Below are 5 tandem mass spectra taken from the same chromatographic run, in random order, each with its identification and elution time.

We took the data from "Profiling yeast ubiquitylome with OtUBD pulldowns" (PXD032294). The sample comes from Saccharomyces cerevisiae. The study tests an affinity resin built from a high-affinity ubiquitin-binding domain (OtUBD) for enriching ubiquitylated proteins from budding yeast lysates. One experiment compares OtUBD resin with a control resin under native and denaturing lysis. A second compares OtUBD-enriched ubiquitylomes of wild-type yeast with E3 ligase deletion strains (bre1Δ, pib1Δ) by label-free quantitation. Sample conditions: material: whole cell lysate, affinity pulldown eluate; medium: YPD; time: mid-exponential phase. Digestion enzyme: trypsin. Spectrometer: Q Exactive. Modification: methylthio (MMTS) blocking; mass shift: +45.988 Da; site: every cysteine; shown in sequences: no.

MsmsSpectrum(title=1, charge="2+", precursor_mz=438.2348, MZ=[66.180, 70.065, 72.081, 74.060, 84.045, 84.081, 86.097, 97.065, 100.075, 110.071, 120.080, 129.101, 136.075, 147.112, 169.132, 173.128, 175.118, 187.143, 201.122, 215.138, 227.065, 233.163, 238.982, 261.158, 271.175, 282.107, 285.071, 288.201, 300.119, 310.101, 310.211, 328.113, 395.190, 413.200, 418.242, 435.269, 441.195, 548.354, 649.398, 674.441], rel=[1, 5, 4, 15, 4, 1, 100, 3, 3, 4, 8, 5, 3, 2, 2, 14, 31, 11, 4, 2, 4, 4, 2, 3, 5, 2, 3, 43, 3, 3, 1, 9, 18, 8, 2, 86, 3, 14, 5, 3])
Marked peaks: y1 (175.118), y2 (288.201), y3 (435.269), y4 (548.354), y5 (649.398), b2 (227.065), b3 (328.113), b4 (441.195), y2-NH3 (271.175), y3-NH3 (418.242), b3-H2O (310.101), a1 (84.045), a3 (300.119), a4 (413.200), int TL-CO (187.143), int TL (215.138), int LF-CO (233.163), int LF (261.158), imm(T) (74.060), imm(L/I) (86.097), imm(F) (120.080)
Call: [Gln->pyro-Glu]-QDTLFLR
Est. probability: 99%
Recorded at 113.8 min

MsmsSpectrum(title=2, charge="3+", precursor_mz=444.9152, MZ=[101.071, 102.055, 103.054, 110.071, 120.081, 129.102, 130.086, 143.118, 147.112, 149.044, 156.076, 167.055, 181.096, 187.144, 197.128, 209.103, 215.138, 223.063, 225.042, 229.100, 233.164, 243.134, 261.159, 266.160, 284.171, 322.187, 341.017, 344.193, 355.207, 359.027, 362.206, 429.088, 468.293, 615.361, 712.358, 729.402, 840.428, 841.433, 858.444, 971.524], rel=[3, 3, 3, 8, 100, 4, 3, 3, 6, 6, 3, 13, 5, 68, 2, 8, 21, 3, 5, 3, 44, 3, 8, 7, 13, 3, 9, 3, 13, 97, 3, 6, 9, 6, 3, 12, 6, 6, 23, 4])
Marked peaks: y1 (147.112), y2 (284.171), y3 (355.207), y4 (468.293), y5 (615.361), y6 (729.402), y7 (858.444), y8 (971.524), b2 (261.159), b3 (362.206), y1-H2O (129.102), y1-NH3 (130.086), y2-H2O (266.160), y7-H2O (840.428), b3-H2O (344.193), a2 (233.164), int IT-CO (187.144), int IT-H2O (197.128), int AH (209.103), int IT (215.138), int LE (243.134), int LAH (322.187), imm(E) (102.055), imm(H) (110.071), imm(F) (120.081), y7-H2O iso1 (841.433)
Call: FITLENFLAHK
Est. probability: 99%
Recorded at 141.6 min

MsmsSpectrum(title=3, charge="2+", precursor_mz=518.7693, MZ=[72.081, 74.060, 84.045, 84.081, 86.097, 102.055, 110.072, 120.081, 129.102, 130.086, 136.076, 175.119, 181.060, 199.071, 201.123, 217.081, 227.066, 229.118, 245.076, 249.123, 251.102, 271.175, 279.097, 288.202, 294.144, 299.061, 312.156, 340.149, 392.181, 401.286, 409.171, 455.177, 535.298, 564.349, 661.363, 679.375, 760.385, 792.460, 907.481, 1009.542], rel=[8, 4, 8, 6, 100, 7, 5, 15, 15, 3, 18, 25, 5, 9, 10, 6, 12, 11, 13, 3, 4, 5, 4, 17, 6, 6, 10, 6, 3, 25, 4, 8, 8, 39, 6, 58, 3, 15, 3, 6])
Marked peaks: y1 (175.119), y2 (288.202), y3 (401.286), y4 (564.349), y5 (679.375), y6 (792.460), y7 (907.481), b2 (245.076), y2-NH3 (271.175), y5-H2O (661.363), b2-H2O (227.066), b3-H2O (340.149), b4-H2O (455.177), a1 (102.055), a2 (217.081), int DI-CO (201.123), int DI (229.118), int DY-CO (251.102), int DY (279.097), int IDY (392.181), imm(E-H2O) (84.045), imm(L/I) (86.097), imm(Y) (136.076)
Call: EDIDYLLR
Est. probability: 99%
Recorded at 104.3 min

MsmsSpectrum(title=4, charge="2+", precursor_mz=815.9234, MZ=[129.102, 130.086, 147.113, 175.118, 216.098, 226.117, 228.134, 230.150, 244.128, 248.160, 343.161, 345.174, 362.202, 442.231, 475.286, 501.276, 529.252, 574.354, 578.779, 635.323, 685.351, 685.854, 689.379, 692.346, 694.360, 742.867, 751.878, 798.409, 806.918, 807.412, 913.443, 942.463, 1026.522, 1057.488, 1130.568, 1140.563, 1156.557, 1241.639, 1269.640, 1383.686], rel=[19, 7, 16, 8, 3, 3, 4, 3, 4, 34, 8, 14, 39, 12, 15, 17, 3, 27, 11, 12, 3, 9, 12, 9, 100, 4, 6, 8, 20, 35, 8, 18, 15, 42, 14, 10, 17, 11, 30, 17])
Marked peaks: y1 (147.113), y2 (248.160), y3 (362.202), y4 (475.286), y5 (574.354), y6 (689.379), y10 (1130.568), y12^2 (694.360), y13^2 (751.878), b2 (244.128), b3 (345.174), b4 (501.276), b8 (942.463), b9 (1057.488), b9^2 (529.252), b10 (1156.557), b10^2 (578.779), b11 (1269.640), b11^2 (635.323), b12 (1383.686), b12^2 (692.346), b13^2 (742.867), y1-H2O (129.102), y1-NH3 (130.086), y2-H2O (230.150), y12-H2O^2 (685.351), y12-NH3^2 (685.854), b2-H2O (226.117), a11 (1241.639), precursor-H2O^2 (806.918), precursor-NH3^2 (807.412), int NT (216.098), int LN (228.134), int DVLN (442.231)
Call: KDTRPQTDDVLNTK
Est. probability: 99%
Recorded at 41.2 min

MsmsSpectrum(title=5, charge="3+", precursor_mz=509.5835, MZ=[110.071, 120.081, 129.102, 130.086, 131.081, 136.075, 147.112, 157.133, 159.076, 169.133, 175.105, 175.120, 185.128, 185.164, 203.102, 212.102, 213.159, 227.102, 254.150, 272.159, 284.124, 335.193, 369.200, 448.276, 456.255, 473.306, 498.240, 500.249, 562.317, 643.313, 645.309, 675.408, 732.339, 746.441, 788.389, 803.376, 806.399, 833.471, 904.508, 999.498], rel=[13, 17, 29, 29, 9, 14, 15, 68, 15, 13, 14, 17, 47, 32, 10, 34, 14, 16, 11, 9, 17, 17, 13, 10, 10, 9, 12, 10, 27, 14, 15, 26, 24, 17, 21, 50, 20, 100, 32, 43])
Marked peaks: y1 (175.120), y3 (369.200), y4 (498.240), y5 (645.309), y6 (732.339), y7 (803.376), y9 (999.498), y9^2 (500.249), b2 (203.102), a2 (175.105), imm(H) (110.071), imm(F) (120.081)
Call: TTNPNPVASFEGHR
Est. probability: 99%
Recorded at 70.4 min